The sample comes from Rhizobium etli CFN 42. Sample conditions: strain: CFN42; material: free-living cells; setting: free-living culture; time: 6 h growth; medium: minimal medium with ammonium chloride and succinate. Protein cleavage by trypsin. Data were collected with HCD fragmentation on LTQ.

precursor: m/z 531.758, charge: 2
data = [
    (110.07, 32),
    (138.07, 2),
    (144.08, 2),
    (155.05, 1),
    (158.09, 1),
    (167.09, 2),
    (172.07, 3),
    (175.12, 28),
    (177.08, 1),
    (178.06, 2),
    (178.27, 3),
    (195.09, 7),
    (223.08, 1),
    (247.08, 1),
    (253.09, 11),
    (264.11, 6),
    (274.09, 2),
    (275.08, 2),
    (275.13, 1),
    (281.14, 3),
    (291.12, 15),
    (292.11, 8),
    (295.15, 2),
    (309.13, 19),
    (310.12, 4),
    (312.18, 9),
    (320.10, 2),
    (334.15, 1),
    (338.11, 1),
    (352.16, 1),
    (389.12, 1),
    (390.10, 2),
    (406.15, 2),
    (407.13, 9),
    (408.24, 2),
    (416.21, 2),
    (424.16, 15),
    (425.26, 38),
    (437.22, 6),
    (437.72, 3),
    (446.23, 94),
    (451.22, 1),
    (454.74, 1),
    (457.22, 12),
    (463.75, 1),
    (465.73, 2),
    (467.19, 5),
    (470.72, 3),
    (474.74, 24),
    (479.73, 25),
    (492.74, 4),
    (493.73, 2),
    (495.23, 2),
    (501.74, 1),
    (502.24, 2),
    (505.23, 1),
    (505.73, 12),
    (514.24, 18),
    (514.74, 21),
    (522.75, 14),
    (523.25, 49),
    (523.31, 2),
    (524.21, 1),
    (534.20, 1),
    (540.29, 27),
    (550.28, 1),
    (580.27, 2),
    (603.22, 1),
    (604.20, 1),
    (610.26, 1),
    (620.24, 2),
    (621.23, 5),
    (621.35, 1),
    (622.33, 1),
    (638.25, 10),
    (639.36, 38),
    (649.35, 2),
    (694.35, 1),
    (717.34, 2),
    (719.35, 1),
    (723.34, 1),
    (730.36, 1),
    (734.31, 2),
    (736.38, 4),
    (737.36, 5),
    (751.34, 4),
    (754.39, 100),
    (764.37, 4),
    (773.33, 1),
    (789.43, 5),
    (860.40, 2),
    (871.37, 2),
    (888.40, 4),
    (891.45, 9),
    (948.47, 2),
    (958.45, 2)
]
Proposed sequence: NGHDVDLHR
ID confidence: 0.99
Elemental formula: C43H67N17O15
Calculated mass: 1061.5003 Da
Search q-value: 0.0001
Protein's organism: Rhizobium etli
Neutral mass: 1061.501 Da
Residues the ladder does not order: none
Annotation:
175.12	y1 +R
312.18	y2 +H
425.26	y3 +L
540.29	y4 +D
639.36	y5 +V
754.39	y6 +D
891.45	y7 +H
446.23	y7 2+
948.47	y8 +G
474.74	y8 2+
172.07	b2 +NG
309.13	b3 +H
424.16	b4 +D
638.25	b6 +VD
751.34	b7 +L
888.40	b8 +H
158.09	y1-NH3
295.15	y2-NH3
408.24	y3-NH3
621.35	y5-H2O
622.33	y5-NH3
736.38	y6-H2O
737.36	y6-NH3
437.22	y7-H2O 2+
437.72	y7-NH3 2+
465.73	y8-H2O 2+
155.05	b2-NH3
291.12	b3-H2O
292.11	b3-NH3
406.15	b4-H2O
407.13	b4-NH3
620.24	b6-H2O
621.23	b6-NH3
734.31	b7-NH3
871.37	b8-NH3
144.08	a2
281.14	a3
610.26	a6
723.34	a7
860.40	a8
522.75	precursor-H2O 2+
523.25	precursor-NH3 2+
167.09	int(GH-CO)
195.09	int(GH)
253.09	int(HD)
310.12	int(GHD)
352.16	int(HDV)
467.19	int(HDVD)
110.07	imm H